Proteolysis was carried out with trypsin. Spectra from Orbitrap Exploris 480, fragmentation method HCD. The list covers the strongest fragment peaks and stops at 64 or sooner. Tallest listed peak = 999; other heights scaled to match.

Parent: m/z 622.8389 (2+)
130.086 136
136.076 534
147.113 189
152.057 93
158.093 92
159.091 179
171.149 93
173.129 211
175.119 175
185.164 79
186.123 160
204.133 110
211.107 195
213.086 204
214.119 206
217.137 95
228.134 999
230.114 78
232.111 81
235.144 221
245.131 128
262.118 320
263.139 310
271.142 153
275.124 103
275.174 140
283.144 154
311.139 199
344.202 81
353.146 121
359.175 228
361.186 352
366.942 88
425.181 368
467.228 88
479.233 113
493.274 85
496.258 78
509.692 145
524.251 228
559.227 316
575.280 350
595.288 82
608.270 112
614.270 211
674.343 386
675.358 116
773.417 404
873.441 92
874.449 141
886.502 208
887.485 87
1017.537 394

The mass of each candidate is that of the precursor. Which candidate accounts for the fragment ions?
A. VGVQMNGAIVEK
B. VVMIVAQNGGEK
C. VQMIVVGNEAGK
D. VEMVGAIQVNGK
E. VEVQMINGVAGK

VQMIVVGNEAGK, candidate C. Compare the matched b and y ions: 1 for A, 1 for B, 10 for C, 2 for D and 3 for E.

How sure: 99%
Peak annotations: y1 (147.113), y2 (204.133), y3 (275.174), y6 (575.280), y7 (674.343), y8 (773.417), y9 (886.502), y10 (1017.537), b2 (228.134), b3 (359.175), y1-NH3 (130.086), y2-H2O (186.123), b2-NH3 (211.107), int(VGN) (271.142), int(MIV) (344.202)